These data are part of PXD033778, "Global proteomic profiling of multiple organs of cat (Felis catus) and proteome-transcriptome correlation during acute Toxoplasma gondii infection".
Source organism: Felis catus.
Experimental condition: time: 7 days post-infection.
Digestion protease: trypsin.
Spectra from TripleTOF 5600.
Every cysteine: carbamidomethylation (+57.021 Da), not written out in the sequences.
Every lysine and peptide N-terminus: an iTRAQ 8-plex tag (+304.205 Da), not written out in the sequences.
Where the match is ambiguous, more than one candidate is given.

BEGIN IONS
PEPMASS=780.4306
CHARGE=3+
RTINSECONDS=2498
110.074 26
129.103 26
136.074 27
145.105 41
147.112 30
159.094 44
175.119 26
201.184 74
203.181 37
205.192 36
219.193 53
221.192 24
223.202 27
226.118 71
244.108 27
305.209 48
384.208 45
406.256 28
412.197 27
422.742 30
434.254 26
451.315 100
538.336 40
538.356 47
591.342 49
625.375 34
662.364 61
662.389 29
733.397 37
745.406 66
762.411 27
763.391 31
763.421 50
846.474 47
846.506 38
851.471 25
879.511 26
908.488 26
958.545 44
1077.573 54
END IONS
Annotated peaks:
y(1) +K 451.315
y(2) +S 538.356
b(1) +E 434.254
b(3) +LD 662.364
b(4) +A 733.397
b(5) +L 846.474
a(1) 406.256
intact tag 305.209
Best hit: ELDALLEQQNTIESK (confidence 0.90)
Formula: C87[13C]14H171N25[15N]2O35
Monoisotopic mass: 2338.2841 Da
Bond coverage: 6 of 14
Neutral mass: 2338.270 Da